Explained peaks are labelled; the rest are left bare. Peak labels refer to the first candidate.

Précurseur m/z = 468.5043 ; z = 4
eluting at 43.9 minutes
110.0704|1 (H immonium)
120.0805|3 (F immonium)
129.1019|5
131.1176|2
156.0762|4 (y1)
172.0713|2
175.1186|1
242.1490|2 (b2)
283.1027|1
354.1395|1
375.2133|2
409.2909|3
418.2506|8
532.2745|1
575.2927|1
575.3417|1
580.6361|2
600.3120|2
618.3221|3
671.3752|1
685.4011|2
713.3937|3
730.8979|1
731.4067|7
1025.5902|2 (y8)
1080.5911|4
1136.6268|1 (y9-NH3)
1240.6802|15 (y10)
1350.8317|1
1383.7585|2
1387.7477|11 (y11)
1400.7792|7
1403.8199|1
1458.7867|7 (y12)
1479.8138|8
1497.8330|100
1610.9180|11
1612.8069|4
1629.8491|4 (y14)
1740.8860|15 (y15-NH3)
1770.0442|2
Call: LQGNAFSQMKKLQQLH, highly likely, 90%
Formula: C82H135N25O23S
Monoisotopic mass: 1869.9883 Da
Mass error: -0.1 ppm
Intensity explained: 25%
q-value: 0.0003
Source protein: Leucine rich repeats and immunoglobulin like domains 3 (LRIG3, A0AAA9SF70)
Position in protein: 548-563
Protein's organism: Bos taurus
Measured neutral mass: 1869.988 Da
Further peaks fit a co-eluting peptide: KFPSGTLIPNGKRIIWDSRR, charge 5, m/z 469.07; its peaks: y1 175.1186, y3 418.2506, b6 618.3221, b7 731.4067, y11 1400.7792, y12 1497.8330, y13 1610.9180

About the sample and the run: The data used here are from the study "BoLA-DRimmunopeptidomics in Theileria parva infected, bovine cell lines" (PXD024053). The analysed material came from Bos taurus. A protease was not used on the sample before the peptides were measured.